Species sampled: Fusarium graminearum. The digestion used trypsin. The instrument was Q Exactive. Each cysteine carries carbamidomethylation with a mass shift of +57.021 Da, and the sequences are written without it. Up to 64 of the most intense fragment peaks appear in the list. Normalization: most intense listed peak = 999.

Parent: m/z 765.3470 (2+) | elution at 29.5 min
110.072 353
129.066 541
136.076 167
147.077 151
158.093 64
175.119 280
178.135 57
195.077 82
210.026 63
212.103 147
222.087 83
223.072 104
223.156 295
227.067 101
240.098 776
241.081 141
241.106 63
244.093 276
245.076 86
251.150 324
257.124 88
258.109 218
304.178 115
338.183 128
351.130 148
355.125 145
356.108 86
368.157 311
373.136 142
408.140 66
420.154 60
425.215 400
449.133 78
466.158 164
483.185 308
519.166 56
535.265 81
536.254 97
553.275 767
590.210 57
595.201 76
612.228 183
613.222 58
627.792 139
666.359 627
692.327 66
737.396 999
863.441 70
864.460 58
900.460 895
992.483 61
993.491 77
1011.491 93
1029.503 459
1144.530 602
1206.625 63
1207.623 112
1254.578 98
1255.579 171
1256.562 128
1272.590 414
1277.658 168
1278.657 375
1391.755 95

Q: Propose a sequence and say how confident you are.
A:
* EQQDEYAIQSYR	99%

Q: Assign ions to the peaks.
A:
- 175.12: y1
- 338.18: y2
- 425.22: y3
- 553.28: y4
- 666.36: y5
- 737.40: y6
- 900.46: y7
- 1029.50: y8
- 1144.53: y9
- 1272.59: y10
- 258.11: b2
- 158.09: y1-NH3
- 535.27: y4-H2O
- 1011.49: y8-H2O
- 1254.58: y10-H2O
- 627.79: y10-H2O²⁺
- 240.10: b2-H2O
- 241.08: b2-NH3
- 368.16: b3-H2O
- 483.19: b4-H2O
- 612.23: b5-H2O
- 227.07: internal DE-H2O
- 244.09: internal QD
- 245.08: internal DE
- 257.12: internal QQ
- 355.13: internal QDE-H2O
- 373.14: internal QDE
- 408.14: internal DEY
- 136.08: Imm-Y

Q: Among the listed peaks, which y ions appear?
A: y1, y2, y3, y4, y5, y6, y7, y8, y9 and y10.